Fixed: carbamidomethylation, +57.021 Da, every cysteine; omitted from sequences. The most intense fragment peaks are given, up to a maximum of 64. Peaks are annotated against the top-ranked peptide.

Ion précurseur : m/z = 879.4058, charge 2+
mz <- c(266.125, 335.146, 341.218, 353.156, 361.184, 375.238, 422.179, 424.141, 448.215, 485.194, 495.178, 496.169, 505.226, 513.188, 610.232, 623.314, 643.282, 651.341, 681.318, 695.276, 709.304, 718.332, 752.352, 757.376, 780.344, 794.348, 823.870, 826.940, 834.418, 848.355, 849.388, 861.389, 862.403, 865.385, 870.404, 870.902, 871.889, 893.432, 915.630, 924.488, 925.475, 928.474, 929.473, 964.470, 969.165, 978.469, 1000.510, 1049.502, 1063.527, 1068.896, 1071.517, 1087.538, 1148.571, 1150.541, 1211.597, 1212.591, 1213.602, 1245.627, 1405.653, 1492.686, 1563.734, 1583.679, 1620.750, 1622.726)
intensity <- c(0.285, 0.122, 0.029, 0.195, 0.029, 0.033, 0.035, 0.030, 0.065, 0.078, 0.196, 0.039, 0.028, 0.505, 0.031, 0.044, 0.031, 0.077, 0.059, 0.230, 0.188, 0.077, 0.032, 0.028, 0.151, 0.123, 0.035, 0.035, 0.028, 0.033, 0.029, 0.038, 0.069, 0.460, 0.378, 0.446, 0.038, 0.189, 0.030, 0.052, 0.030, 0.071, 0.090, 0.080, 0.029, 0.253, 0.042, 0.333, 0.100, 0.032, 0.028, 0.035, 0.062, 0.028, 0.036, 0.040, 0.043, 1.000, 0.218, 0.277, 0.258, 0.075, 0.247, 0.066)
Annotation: y3 +ADR (361.184); y4 +S (448.215); y6 +SC (695.276); y7 +V (794.348); y8 +A (865.385); y9 +I (978.469); y10 +A (1049.502); y11 +V (1148.571); y12 +P (1245.627); y12++ (623.314); y13 +C (1405.653); y14 +S (1492.686); y15 +A (1563.734); y16 +G (1620.750); b3 +HGA (266.125); b4 +S (353.156); b5 +C (513.188); b6 +P (610.232); b7 +V (709.304); b8 +A (780.344); b9 +I (893.432); b10 +A (964.470); b11 +V (1063.527); b16 (1583.679); y8-NH3 (848.355); b4-H2O (335.146); b5-H2O (495.178); a5 (485.194); a7 (681.318); a8 (752.352); precursor-H2O++ (870.404); precursor-NH3++ (870.902)
Possible sequences: {"HGASCPVAIAVSCSADR": 0.99}
Modifications: only the fixed ones | Elemental formula: C70H116N24O25S2 | Calculated monoisotopic mass: 1756.7985 Da | Share of listed intensity explained: 83% | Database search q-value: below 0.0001 | Precursor neutral mass: 1756.797 Da | Order not shown by the fragments: S12-C13, A15-D16

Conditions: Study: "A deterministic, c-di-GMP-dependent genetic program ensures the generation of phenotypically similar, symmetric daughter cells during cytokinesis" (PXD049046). The sample comes from Myxococcus xanthus. The study asks how the diguanylate cyclase DmxA is recruited to the cell division site in Myxococcus xanthus and how its cytokinesis-timed c-di-GMP burst yields phenotypically similar daughter cells. Proximity labelling with miniTurbo-tagged baits (DmxA, FtsK) versus an sfGFP-miniTurbo control was used in cephalexin-treated cells to find divisome partners. Protease for the digest: trypsin. Measured on Orbitrap Exploris 480 (HCD).